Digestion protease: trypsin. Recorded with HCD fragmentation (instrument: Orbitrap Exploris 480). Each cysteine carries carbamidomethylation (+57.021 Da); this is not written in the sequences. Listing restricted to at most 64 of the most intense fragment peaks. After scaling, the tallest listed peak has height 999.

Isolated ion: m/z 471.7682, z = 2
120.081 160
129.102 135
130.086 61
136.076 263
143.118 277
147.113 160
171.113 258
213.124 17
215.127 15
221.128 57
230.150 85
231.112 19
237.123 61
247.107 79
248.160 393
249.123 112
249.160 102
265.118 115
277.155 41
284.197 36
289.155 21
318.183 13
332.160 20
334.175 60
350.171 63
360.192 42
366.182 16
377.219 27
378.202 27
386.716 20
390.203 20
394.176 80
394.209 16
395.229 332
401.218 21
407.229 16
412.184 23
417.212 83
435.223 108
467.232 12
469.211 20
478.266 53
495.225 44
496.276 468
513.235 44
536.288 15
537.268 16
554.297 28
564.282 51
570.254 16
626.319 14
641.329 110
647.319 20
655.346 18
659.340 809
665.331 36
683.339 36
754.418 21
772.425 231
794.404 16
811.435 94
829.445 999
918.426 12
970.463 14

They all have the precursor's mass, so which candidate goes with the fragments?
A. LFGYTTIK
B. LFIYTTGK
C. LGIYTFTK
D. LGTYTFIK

(C)
Matching b and y ions: 4 for A, 2 for B, 10 for C and 7 for D.

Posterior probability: 99%
Fragment ions: 120.081 = imm(F) | 129.102 = y1-H2O+ | 130.086 = y1-NH3+ | 136.076 = imm(Y) | 143.118 = a2+ | 147.113 = y1+ | 171.113 = b2+ | 221.128 = internal-TF-CO | 230.150 = y2-H2O+ | 231.112 = internal-TF-H2O | 237.123 = internal-YT-CO | 247.107 = internal-YT-H2O | 248.160 = y2+ | 249.123 = internal-TF | 249.160 = internal-IY-CO | 265.118 = internal-YT | 277.155 = internal-IY | 284.197 = b3+ | 332.160 = internal-TFT-H2O | 334.175 = internal-GIY | 350.171 = internal-TFT | 377.219 = y3-H2O+ | 378.202 = y3-NH3+ | 386.716 = y6++ | 394.176 = internal-YTF-H2O | 395.229 = y3+ | 412.184 = internal-YTF | 435.223 = internal-GIYT | 478.266 = y4-H2O+ | 496.276 = y4+ | 513.235 = internal-YTFT | 641.329 = y5-H2O+ | 659.340 = y5+ | 754.418 = y6-H2O+ | 772.425 = y6+ | 811.435 = y7-H2O+ | 829.445 = y7+